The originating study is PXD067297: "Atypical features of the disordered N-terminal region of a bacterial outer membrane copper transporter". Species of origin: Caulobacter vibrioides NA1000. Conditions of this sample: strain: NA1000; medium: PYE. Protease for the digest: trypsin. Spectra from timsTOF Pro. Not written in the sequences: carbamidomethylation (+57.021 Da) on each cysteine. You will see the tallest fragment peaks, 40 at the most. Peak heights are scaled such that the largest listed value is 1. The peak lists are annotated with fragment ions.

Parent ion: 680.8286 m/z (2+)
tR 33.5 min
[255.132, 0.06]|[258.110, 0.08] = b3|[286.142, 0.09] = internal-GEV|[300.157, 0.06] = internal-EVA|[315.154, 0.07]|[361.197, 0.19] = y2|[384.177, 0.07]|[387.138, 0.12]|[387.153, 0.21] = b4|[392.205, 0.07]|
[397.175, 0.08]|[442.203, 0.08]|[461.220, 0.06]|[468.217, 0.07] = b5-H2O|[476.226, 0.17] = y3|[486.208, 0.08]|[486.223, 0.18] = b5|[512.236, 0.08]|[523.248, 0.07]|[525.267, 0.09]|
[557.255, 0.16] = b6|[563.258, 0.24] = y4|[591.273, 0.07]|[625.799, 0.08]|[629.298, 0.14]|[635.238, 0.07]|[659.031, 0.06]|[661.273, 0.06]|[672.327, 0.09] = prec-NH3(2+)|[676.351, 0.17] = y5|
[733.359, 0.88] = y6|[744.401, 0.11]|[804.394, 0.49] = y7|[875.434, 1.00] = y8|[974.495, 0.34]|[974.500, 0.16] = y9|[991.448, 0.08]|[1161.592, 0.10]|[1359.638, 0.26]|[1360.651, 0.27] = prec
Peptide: AEGEVAAGLSDWR (very high, 99%)
Molecular formula: C58H89N17O21 | Calculated mass: 1359.6419 Da | Precursor mass error: +0.6 ppm | Share of listed intensity explained: 66% | Backbone bonds with an ion: 9 of 12 | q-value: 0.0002 | Observed mass: 1359.643 Da | Order not shown by the fragments: A1-G3, W12-R13